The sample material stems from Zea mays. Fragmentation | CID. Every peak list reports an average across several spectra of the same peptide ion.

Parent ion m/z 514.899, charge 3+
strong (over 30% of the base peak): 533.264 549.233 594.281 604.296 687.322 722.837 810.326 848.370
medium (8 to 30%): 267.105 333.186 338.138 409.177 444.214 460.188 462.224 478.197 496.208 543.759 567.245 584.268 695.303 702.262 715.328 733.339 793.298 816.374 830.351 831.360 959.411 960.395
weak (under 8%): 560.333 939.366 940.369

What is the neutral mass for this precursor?
A neutral mass of 1541.675 Da follows from (m/z − 1.00728) × 3.

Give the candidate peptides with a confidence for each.
1. EHAASAQDEAAEWK (confidence 0.99)

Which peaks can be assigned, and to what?
267.105 -> b2 | 333.186 -> y2 | 338.138 -> b3 | 409.177 -> b4 | 444.214 -> y3-18 | 462.224 -> y3 | 478.197 -> b5-18 | 496.208 -> b5 | 533.264 -> y4 | 549.233 -> b6-18 | 567.245 -> b6 | 604.296 -> y5 | 695.303 -> b7 | 715.328 -> y6-18 | 733.339 -> y6 | 793.298 -> b8-17 | 810.326 -> b8 | 830.351 -> y7-18 | 848.370 -> y7 | 939.366 -> b9 | 940.369 -> b9 isotope

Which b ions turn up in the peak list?
b2, b3, b4, b5, b6, b7, b8 and b9.